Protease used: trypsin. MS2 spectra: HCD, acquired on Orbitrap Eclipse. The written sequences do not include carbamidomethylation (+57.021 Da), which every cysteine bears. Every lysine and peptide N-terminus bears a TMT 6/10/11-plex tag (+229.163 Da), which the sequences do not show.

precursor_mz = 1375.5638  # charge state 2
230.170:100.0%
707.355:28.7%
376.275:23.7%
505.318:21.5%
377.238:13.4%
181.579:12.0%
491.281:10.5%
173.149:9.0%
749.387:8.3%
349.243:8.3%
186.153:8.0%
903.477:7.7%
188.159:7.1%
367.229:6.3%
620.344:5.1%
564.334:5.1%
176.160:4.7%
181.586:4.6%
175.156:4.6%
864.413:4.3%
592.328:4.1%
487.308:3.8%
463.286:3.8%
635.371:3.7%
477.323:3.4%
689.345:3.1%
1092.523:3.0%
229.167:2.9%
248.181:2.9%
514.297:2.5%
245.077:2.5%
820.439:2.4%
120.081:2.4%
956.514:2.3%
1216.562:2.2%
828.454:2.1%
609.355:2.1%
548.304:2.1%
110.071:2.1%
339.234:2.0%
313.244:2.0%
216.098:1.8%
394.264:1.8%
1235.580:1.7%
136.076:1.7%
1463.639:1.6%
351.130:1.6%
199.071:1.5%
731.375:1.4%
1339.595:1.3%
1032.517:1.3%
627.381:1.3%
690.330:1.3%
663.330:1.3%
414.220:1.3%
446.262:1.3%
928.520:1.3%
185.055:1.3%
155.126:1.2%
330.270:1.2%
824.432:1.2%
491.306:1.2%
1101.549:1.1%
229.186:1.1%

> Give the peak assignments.
376.275 (y1), 505.318 (y2), 620.344 (y3), 749.387 (y4), 864.413 (y5), 1092.523 (y7), 377.238 (b1), 491.281 (b2), 592.328 (b3), 707.355 (b4), 820.439 (b5), 487.308 (y2-H2O), 731.375 (y4-H2O), 689.345 (b4-H2O), 690.330 (b4-NH3), 903.477 (b6-H3PO4), 1032.517 (b7-H3PO4), 349.243 (a1), 463.286 (a2), 564.334 (a3), 216.098 (int. NT), 245.077 (int. DE), 120.081 (imm. F), 230.170 (cleaved tag)

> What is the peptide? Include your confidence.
{"FNTDLT[Phospho]ES[Phospho]DMDEVDEDEK": "99%"}

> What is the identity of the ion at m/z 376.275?
Ion: y1. m/z: 376.275. Corresponds to the last residue (K), charge 1+.

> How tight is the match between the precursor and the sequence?
Expected m/z 1375.5577; deviation +4.4 ppm.